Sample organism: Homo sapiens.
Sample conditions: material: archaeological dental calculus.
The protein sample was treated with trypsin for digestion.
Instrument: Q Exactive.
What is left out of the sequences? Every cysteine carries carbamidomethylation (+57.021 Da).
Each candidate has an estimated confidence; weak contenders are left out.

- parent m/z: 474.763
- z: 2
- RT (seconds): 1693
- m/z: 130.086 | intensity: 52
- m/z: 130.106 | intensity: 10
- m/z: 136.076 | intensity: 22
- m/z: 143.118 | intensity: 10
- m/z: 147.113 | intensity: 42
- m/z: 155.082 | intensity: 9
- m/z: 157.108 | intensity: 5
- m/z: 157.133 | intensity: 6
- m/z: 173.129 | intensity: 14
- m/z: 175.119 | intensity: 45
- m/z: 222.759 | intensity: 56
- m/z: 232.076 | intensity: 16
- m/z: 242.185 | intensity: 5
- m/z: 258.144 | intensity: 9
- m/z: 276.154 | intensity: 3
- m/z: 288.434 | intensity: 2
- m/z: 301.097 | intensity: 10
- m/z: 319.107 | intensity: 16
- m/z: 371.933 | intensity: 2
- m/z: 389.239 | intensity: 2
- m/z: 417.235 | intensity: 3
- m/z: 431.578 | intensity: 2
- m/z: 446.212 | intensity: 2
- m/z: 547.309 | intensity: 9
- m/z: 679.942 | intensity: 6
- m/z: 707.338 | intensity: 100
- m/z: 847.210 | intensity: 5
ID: LKCASLQ[+0.9840]K (confidence 99%)
Mods: deamidation on Q7
Chemical formula: C40H73N11O13S
Bond coverage: 5 of 7
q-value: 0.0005
Source protein: Albumin (ALB, P02768)
Organism: Homo sapiens
Precursor neutral mass: 947.511 Da
Order not shown by the fragments: L1-K2, A4-S5
Fragment assignments: y6 707.338, y1-NH3 130.086, y1 147.113, internal CA 232.076, internal CAS 319.107, internal CAS-H2O 301.097, y2-H2O 258.144, y5 547.309, b2 242.185, y2 276.154, y3 389.239